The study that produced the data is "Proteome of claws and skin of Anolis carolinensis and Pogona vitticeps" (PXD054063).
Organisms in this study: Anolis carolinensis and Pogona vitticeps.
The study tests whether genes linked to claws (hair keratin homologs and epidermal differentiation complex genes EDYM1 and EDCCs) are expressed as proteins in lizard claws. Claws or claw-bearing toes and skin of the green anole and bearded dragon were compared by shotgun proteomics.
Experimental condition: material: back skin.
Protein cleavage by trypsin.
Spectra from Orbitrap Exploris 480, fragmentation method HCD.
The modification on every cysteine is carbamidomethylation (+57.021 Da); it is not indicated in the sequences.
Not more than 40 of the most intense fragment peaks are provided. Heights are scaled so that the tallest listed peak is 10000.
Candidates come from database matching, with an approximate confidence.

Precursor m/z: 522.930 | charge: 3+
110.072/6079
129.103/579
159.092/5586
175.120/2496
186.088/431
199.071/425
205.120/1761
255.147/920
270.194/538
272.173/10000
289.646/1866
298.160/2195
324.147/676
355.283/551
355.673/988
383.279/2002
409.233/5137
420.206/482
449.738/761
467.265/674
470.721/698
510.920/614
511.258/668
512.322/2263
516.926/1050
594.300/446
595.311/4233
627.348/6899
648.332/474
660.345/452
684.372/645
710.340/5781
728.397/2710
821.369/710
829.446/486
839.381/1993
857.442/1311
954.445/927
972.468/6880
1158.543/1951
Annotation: y1 +R = 175.120; y2 +P = 272.173; y3 +H = 409.233; y3^2 = 205.120; y4 +W = 595.311; y4^2 = 298.160; y5 +D = 710.340; y5^2 = 355.673; y6 +E = 839.381; y7^2 +T = 470.721; b2 +RL = 270.194; b3 +I = 383.279; b4 +E = 512.322; b5 +D = 627.348; b6 +T = 728.397; b7 +E = 857.442; b8 +D = 972.468; b9 +W = 1158.543; y2-NH3 = 255.147; y4-NH3^2 = 289.646; y6-H2O = 821.369; a3 = 355.283; a7 = 829.446; parent-H2O^3 = 516.926; WH internal = 324.147; immonium H = 110.072; immonium W = 159.092
Candidates, best first: {"RLIEDTEDWHPR": "99%"}
PTMs: none
Elemental formula: C68H103N21O22
Calculated monoisotopic mass: 1565.7587 Da
Explained intensity: 91%
Measured neutral mass: 1565.768 Da